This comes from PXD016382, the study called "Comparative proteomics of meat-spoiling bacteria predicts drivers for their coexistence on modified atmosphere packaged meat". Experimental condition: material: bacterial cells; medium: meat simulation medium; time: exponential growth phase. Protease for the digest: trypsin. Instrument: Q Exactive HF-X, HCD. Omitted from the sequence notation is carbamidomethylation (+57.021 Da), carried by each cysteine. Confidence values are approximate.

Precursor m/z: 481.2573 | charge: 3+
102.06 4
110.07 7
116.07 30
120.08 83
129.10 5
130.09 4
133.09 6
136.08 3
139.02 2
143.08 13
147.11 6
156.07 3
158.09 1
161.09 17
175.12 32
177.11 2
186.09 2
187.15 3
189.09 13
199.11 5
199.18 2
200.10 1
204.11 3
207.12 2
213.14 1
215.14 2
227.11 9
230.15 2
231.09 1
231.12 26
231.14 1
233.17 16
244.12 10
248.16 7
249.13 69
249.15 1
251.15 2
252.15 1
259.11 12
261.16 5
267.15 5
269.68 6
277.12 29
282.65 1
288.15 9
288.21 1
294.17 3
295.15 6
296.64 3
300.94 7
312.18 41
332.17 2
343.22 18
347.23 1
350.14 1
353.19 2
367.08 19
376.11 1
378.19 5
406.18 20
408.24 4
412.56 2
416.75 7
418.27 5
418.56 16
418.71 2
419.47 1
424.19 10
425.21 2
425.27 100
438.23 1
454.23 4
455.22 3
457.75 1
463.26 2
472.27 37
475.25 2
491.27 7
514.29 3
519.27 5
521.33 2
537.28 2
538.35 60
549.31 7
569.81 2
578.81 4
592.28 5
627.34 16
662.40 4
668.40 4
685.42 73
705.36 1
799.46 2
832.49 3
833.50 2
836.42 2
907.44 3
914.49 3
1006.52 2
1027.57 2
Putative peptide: STPELDHLMAVTK [very likely, 90%]
Modifications: none
Molecular formula: C62H104N16O21S
Precursor error: +15.1 ppm
Bond coverage: 11 of 12
Protein's organism: Carnobacterium divergens
Observed mass: 1440.750 Da
Fragment annotation: 102.06 is immonium E, 110.07 is immonium H, 116.07 is y2-NH3++, 129.10 is y1-H2O, 130.09 is y1-NH3, 147.11 is y1, 161.09 is a2, 189.09 is b2, 230.15 is y2-H2O, 248.16 is y2, 347.23 is y3, 418.27 is y4, 418.56 is y11+++, 457.75 is y8++, 475.25 is p-H2O+++, 514.29 is y9++, 549.31 is y5, 569.81 is y10-H2O++, 578.81 is y10++, 627.34 is y11++, 662.40 is y6, 799.46 is y7, 914.49 is y8, 1027.57 is y9
Probably co-isolated: EFFILHR, charge 2, m/z 481.27; its peaks: 175.12 is y1, 277.12 is b2, 312.18 is y2, 424.19 is b3, 425.27 is y3, 537.28 is b4, 538.35 is y4, 685.42 is y5